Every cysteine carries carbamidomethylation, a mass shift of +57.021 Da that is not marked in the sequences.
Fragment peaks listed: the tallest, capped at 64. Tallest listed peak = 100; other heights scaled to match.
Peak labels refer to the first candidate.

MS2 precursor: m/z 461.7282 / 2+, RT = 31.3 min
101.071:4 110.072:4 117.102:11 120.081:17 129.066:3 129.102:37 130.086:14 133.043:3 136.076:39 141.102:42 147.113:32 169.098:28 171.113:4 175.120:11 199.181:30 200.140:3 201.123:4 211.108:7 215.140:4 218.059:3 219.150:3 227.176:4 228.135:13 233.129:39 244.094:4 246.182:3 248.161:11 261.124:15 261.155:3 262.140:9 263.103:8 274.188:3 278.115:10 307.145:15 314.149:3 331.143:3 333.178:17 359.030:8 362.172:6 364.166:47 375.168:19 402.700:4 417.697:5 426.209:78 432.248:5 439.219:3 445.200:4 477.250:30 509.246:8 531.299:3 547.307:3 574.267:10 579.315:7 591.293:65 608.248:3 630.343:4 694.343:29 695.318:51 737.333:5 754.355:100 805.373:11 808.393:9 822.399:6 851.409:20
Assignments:
y1-H2O 129.102
y1-NH3 130.086
Imm-C(cam) 133.043
Imm-Y 136.076
a2 141.102
y1 147.113
b2 169.098
int(IG) 171.113
int(NI-CO) 200.140
int(GC) 218.059
int(NI) 228.135
int(PY-CO) 233.129
int(PY) 261.124
int(YN) 278.115
y2 307.145
b3-H2O 314.149
int(IGC) 331.143
y3 364.166
int(PYN) 375.168
y7-NH3^2+ 417.697
y7^2+ 426.209
y4 477.250
y5-NH3 574.267
y5 591.293
y6-NH3 737.333
y6 754.355
y7 851.409
Candidate sequences:
- APYNIGCK (confidence 0.99)
Modifications: only the fixed ones
Elemental formula: C40H63N11O12S
Calculated monoisotopic mass: 921.4378 Da
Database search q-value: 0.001

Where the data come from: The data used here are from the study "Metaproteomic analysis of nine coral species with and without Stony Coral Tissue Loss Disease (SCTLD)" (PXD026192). Recorded for this sample: organism: Diploria labyrinthiformis; material: coral nubbin (tissue with skeleton). Peptides were generated by digestion with trypsin. Spectra were acquired on Orbitrap Fusion Lumos.